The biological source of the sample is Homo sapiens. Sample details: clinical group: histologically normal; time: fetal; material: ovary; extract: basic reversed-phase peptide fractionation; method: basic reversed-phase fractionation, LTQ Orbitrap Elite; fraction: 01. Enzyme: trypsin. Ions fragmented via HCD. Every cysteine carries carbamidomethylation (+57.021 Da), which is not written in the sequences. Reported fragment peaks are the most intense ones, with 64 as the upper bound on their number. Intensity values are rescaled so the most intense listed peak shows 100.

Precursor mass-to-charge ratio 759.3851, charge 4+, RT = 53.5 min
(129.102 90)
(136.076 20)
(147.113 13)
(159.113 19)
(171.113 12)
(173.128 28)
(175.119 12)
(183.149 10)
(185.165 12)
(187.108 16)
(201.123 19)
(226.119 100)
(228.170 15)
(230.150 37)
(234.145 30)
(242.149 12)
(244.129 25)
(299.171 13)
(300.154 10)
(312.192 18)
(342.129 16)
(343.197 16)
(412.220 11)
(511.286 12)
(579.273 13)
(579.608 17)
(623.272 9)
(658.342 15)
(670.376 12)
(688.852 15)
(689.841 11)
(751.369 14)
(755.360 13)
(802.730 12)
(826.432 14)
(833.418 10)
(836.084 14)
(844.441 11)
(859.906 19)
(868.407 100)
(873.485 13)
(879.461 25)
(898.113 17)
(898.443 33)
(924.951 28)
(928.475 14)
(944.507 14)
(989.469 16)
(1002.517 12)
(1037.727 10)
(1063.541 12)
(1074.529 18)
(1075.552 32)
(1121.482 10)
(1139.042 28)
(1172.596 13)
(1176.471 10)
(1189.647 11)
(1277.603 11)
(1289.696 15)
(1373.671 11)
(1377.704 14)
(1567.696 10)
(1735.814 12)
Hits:
1. (carb)-SLVSVTKEGLELPEDEEEKKKMEESK, secure, 99%
Modifications: carbamylation on the N-terminus; Formula: C128H216N32O50S; Calculated monoisotopic mass: 3033.5064 Da; Precursor mass error: +1.6 ppm; Share of listed intensity explained: 66%; Cleavages seen: 15 of 25; Neutral mass: 3033.511 Da; Stretches of unproven order: S1-L2, S4-V5, T6-K7, P13-E14, D15-K19, M22-E24
Fragment annotation:
y1-H2O	129.102
y1	147.113
internal-VS-CO	159.113
internal-GL	171.113
internal-VT-CO	173.128
internal-VS	187.108
internal-VT	201.123
b2-H2O	226.119
internal-TK	230.150
y2	234.145
b2	244.129
internal-EGL	300.154
internal-PED	342.129
b3	343.197
b4-H2O	412.220
b5-H2O	511.286
y14³⁺	579.273
y14³⁺ 13C	579.608
y5	623.272
y6	751.369
y12²⁺	755.360
y21³⁺	836.084
y14²⁺	868.407
y7	879.461
y23³⁺	898.113
y23³⁺ 13C	898.443
y15²⁺	924.951
b9	944.507
y16²⁺	989.469
y18²⁺	1074.529
y19²⁺	1139.042
y14	1735.814